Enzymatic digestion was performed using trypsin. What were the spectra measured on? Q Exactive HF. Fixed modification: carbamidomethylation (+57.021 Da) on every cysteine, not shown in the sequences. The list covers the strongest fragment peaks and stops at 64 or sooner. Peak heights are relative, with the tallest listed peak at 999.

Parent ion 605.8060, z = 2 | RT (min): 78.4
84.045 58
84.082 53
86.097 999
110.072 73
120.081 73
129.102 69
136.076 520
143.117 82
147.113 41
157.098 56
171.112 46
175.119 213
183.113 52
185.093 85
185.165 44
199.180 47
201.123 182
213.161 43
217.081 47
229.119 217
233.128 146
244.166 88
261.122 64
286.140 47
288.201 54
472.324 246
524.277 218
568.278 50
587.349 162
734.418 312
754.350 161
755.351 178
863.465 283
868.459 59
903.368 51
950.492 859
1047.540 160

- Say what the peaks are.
  175.119 = y_1 +R, 288.201 = y_2 +I, 472.324 = y_4 +AL, 587.349 = y_5 +N(+0.98), 734.418 = y_6 +F, 863.465 = y_7 +E, 950.492 = y_8 +S, 1047.540 = y_9 +P, 524.277 = y_9++, 261.122 = b_2 +YP, 233.128 = a_2, 157.098 = int PS-CO, 185.093 = int PS, 217.081 = int SE, 84.045 = immonium E-H2O, 86.097 = immonium L/I, 120.081 = immonium F, 136.076 = immonium Y

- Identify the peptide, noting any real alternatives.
  * YPSEFN(+0.98)ALIR: 99%

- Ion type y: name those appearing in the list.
  y1, y2, y4, y5, y6, y7, y8 and y9.